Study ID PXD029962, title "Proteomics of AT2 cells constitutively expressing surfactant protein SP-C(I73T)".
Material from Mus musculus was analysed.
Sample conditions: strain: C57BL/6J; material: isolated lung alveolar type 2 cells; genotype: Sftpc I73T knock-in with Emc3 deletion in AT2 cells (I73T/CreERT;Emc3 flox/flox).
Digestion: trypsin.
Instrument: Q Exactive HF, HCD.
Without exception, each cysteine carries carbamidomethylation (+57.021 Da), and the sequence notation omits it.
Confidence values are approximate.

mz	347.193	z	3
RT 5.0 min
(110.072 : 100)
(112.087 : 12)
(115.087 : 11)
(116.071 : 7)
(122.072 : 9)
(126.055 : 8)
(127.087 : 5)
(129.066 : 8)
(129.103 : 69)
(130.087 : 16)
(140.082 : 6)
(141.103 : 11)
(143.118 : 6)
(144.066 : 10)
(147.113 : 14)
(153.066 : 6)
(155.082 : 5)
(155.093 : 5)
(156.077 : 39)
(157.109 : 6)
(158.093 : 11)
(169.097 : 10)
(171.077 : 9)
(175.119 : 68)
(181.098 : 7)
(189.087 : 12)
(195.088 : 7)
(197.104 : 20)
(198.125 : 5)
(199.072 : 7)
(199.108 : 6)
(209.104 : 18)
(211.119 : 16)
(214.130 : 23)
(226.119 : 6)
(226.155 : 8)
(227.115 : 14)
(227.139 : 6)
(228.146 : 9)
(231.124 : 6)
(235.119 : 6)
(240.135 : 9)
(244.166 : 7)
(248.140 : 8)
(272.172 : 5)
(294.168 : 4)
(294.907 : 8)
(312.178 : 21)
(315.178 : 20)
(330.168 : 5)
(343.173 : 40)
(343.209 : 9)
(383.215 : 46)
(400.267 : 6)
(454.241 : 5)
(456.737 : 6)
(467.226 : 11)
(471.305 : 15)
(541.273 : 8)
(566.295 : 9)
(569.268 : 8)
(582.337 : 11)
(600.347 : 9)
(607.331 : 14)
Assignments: 129.103 [y1-H2O]; 343.173 [b3]; 214.130 [b2]; 197.104 [b2-NH3]; 315.178 [a3]; 130.087 [y1-NH3]; 471.305 [y4]; 147.113 [y1]; 112.087 [Imm-R-NH3]; 582.337 [y5-H2O]; 600.347 [y5]; 569.268 [b5]; 226.155 [y2-H2O]; 541.273 [a5]; 244.166 [y2]; 227.139 [y2-NH3]; 400.267 [y3]; 454.241 [int(PEAR)]
Peptide call: GREPEARPK, probability 0.99
Formula: C43H74N16O14
Calculated monoisotopic mass: 1038.5570 Da
Explained intensity: 33%
Bond coverage: 7 of 8
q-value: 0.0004
Protein's organism: Mus musculus